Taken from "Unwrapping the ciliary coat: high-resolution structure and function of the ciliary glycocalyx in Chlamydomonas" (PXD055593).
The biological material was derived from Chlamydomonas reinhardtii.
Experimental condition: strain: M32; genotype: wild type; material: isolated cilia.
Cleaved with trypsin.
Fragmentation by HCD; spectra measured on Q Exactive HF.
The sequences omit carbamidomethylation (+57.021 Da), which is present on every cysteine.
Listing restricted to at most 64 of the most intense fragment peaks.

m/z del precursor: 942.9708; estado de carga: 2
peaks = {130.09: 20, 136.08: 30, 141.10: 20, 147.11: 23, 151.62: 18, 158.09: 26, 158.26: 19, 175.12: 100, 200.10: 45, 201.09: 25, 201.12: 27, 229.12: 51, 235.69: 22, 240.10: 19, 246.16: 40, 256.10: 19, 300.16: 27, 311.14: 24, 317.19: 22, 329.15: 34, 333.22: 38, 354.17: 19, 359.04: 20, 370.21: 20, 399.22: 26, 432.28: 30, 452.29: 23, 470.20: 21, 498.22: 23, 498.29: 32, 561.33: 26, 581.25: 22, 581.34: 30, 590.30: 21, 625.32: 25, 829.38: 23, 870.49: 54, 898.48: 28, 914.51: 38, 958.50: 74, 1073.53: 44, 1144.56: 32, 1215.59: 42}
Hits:
- VEAQLEAAN[+0.9840]GALAEEAAAR: almost certain
Modified residues: deamidation on N9 | Chemical formula: C78H129N23O31 | Explained intensity: 41% | Bonds covered: 9 of 18 | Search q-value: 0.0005 | Protein: FAM194 C-terminal domain-containing protein (CHLRE_07g322550v5, A0A2K3DJ50) | Measured neutral mass: 1883.927 Da | Order not fixed by the main ion series: V1-E2, Q4-E6, G10-A16
Marked peaks:
y1-17: 158.09
y1: 175.12
a2: 201.12
b2: 229.12
y2: 246.16
b3: 300.16
internal EAQ-18: 311.14
y3: 317.19
internal EAQ: 329.15
y10: 958.50
y11: 1073.53
y12: 1144.56
y13: 1215.59